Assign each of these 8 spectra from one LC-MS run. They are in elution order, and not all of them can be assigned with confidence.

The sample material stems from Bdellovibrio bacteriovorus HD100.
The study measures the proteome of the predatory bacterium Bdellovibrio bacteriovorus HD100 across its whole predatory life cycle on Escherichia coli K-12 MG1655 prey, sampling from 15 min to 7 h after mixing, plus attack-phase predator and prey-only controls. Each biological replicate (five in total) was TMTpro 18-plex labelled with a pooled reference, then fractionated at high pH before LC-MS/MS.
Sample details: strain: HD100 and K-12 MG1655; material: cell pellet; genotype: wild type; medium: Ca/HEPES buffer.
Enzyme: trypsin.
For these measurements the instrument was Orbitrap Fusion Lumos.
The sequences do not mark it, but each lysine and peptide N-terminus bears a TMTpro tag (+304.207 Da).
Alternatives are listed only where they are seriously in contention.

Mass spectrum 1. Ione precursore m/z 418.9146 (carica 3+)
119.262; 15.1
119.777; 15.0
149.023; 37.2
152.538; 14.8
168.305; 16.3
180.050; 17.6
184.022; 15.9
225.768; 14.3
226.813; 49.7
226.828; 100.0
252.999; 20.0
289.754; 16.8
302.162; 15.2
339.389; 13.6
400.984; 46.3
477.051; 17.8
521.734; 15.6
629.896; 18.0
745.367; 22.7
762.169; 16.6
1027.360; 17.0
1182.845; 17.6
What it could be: unidentified
Neutral mass: 1253.722 Da

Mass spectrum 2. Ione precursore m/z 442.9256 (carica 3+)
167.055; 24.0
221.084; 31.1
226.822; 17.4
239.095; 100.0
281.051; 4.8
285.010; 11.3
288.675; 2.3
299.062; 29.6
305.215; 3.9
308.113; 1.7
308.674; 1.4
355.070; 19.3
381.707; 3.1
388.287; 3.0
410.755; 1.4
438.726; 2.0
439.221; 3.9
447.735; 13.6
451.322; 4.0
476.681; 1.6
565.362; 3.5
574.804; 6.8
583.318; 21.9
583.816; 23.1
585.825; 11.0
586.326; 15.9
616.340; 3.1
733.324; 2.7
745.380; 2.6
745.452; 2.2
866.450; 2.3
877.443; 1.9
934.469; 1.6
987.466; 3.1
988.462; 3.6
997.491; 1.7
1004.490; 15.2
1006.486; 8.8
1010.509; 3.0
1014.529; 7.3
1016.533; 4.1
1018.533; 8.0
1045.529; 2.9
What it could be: not identified
Neutral mass: 1325.755 Da

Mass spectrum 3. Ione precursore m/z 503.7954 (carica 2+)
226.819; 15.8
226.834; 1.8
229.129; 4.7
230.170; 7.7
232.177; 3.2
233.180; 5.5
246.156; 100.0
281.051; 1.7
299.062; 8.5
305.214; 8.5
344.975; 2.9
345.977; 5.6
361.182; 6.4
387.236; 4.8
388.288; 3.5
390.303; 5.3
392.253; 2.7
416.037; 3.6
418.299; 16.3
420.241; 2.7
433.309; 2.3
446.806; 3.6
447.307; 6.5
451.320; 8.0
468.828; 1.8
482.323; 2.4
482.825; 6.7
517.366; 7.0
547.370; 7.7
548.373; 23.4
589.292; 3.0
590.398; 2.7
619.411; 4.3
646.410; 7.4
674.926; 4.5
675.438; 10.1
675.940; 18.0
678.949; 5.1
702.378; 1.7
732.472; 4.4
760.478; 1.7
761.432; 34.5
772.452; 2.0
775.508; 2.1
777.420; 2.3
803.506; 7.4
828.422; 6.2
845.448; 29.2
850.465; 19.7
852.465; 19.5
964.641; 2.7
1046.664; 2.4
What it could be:
#1 LVASGANA: fair
Neutral mass: 1005.576 Da
Labelled peaks: 589.29 [y7] | 418.30 [b1] | 517.37 [b2] | 675.44 [b4] | 732.47 [b5] | 803.51 [b6] | 390.30 [a1] | 305.21 [whole tag]

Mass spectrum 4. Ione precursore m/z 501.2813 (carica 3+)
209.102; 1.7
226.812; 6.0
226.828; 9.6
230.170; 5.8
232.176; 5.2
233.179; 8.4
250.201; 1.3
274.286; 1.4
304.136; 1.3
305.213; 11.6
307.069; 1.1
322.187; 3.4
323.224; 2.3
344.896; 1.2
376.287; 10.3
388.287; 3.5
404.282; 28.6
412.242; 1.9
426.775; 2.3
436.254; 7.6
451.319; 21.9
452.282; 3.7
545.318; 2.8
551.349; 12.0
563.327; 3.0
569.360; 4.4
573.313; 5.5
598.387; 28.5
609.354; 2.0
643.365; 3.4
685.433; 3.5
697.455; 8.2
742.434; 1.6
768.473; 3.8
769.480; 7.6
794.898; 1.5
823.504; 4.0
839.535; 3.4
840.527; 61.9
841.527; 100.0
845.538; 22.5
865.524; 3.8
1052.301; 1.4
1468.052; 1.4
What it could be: unknown
Neutral mass: 1500.822 Da

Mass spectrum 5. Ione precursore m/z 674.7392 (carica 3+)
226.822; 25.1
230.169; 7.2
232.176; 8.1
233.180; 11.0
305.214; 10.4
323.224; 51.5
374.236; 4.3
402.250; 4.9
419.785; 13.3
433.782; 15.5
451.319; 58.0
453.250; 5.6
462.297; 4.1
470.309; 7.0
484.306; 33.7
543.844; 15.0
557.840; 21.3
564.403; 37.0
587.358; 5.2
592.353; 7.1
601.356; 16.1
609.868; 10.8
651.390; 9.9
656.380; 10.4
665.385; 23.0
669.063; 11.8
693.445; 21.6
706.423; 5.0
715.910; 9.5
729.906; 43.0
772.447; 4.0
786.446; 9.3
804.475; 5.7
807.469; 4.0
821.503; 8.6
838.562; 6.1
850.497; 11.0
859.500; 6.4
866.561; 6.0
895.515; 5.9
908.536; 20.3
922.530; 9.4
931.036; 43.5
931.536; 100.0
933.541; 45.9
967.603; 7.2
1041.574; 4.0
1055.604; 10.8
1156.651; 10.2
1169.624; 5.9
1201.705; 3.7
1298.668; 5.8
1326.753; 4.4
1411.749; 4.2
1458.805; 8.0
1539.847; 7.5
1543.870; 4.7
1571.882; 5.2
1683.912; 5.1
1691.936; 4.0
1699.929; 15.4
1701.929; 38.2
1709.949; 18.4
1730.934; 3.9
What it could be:
#1 DTFKTAGELK: tentative
Neutral mass: 2021.196 Da
Labelled peaks: 451.32 [y1] | 564.40 [y2] | 693.45 [y3] | 821.50 [y5] | 1201.71 [b5] | 601.36 [b5++] | 665.39 [b7++] | 1458.81 [b8] | 729.91 [b8++] | 1571.88 [b9] | 786.45 [b9++] | 804.48 [y5-NH3] | 402.25 [y5-H2O++] | 592.35 [b5-H2O++] | 656.38 [b7-H2O++] | 669.06 [prec-NH3+++] | 305.21 [whole tag]

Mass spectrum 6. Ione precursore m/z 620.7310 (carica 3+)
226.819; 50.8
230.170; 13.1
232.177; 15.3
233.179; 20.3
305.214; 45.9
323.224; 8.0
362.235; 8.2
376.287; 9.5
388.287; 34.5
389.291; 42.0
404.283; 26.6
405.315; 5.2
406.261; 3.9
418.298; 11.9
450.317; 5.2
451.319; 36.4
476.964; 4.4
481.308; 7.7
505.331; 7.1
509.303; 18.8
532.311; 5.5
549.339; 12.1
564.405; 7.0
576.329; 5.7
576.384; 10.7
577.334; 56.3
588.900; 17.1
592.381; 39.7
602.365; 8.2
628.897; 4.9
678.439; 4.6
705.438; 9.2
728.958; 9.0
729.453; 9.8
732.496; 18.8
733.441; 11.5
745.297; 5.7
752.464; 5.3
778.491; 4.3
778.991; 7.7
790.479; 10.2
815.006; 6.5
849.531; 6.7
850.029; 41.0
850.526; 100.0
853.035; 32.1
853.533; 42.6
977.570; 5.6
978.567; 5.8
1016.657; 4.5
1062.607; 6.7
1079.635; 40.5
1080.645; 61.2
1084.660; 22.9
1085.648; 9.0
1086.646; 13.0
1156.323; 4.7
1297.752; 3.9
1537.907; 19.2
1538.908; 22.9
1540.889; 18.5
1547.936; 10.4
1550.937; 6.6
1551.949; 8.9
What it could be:
#1 VTVEMLKK: good
Modified residues: only the fixed ones
Formula: C66[13C]21H153N13[15N]6O21S
Protein match: Putative phosphoenolpyruvate carboxylase (Bd1052, Q6MP17)
Residues: 85-92
Neutral mass: 1859.171 Da
Residues the ladder does not order: M5-L6
Labelled peaks: 451.32 [y1] | 628.90 [y5++] | 678.44 [y6++] | 728.96 [y7++] | 404.28 [b1] | 505.33 [b2] | 733.44 [b4] | 977.57 [b6] | 705.44 [b7++] | 376.29 [a1] | 305.21 [whole tag] | 729.45 [y7++ 13C] | 978.57 [b6 13C]

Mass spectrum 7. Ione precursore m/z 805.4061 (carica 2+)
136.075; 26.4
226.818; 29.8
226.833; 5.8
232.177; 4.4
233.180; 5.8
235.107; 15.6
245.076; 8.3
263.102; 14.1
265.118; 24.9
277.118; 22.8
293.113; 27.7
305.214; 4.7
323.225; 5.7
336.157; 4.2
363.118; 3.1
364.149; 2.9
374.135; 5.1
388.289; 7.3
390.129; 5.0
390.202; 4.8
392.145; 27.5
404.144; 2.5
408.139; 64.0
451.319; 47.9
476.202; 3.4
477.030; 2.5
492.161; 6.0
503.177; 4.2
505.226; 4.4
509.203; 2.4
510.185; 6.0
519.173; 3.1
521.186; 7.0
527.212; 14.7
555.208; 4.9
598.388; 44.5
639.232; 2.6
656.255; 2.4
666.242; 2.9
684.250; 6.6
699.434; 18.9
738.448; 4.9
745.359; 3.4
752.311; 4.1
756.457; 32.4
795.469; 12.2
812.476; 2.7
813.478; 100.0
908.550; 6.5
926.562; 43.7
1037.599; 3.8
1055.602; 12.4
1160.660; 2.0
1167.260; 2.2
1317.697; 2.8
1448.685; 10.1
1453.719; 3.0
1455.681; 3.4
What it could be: unknown
Neutral mass: 1608.798 Da

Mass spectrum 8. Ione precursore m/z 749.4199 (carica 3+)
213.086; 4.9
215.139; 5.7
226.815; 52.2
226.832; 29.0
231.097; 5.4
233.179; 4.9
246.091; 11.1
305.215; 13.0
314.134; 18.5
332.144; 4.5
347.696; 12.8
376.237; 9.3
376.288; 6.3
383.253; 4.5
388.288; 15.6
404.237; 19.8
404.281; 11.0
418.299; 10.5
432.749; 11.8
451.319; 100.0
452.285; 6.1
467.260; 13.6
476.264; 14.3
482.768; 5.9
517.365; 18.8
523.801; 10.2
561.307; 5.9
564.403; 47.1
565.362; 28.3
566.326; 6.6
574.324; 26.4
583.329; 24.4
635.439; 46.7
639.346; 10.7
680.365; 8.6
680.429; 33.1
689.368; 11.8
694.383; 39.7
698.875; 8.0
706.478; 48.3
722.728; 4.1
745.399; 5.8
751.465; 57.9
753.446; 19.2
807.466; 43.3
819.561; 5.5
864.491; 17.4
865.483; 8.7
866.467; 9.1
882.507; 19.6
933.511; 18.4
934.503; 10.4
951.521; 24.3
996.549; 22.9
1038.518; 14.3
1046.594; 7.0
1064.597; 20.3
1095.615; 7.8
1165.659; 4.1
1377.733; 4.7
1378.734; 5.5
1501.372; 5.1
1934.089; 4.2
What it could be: not identified
Neutral mass: 2245.238 Da